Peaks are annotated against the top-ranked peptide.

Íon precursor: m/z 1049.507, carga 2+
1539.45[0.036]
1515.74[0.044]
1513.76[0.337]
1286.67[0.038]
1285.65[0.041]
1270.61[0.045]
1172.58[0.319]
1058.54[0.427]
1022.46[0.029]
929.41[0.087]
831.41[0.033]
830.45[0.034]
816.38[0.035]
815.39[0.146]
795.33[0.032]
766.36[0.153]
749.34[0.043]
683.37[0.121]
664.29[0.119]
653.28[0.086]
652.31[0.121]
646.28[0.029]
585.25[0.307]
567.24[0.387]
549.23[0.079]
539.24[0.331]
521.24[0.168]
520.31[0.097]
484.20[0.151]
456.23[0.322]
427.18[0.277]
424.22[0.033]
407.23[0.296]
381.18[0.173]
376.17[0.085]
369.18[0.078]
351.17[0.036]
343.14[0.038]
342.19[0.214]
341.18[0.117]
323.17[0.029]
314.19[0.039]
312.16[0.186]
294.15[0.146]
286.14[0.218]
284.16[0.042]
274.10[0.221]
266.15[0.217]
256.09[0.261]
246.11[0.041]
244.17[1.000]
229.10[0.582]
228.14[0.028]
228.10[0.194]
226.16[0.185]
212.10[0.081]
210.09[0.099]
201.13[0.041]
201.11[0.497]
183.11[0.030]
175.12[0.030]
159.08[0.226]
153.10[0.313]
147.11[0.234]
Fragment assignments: 147.11 y1+, 159.08 int GT, 183.11 int SL-H2O, 201.11 int PM-CO, 201.13 int SL, 212.10 int NP, 226.16 y2-H2O+, 228.14 int IN, 229.10 int PM, 244.17 y2+, 256.09 int DGT-H2O, 274.10 int DGT, 284.16 a3+, 286.14 int LDG, 294.15 b3-H2O+, 312.16 b3+, 342.19 int PMI, 343.14 int NPM, 376.17 int PMF, 407.23 y3+, 424.22 int FYL, 427.18 b4+, 456.23 int PMIN, 484.20 b5+, 520.31 y4+, 567.24 b6-H2O+, 585.25 b6+, 652.31 int PMFYL, 664.29 b7-H2O+, 683.37 y5+, 795.33 b8-H2O+, 830.45 y6+, 1022.46 b10-H2O+, 1058.54 y8+, 1172.58 y9+, 1285.65 y10+, 1513.76 y12+
Peptide call: (-17.03)-QSLDGTPMINPMFYLYPK
Probability correct: 0.99
Modified residues: cyclisation to pyroglutamate on the N-terminus
Formula: C98H144N20O27S2
Share of listed intensity explained: 74%
Bond coverage: 13 of 17
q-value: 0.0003
Precursor neutral mass: 2096.999 Da
Residues whose order the peaks leave open: Q1-L3, P7-M8, P11-M12

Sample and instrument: The sample is from Sordaria macrospora. Proximity labeling (BioID) with a smaller miniTurboID biotin ligase was tested in the filamentous fungus Sordaria macrospora, using the STRIPAK interactor SCI1 as bait. Strains expressing SCI1-TurboID, SCI1-miniTurboID (complementing a sci1 deletion) or free TurboID (control) were grown in three biological replicates, and biotinylated proteins were enriched and identified by label-free LC-MS. Cleaved with trypsin. Instrument | Q Exactive HF. Peaks come from MaxQuant's processed lists, in which most multiply charged fragments are given as 1+.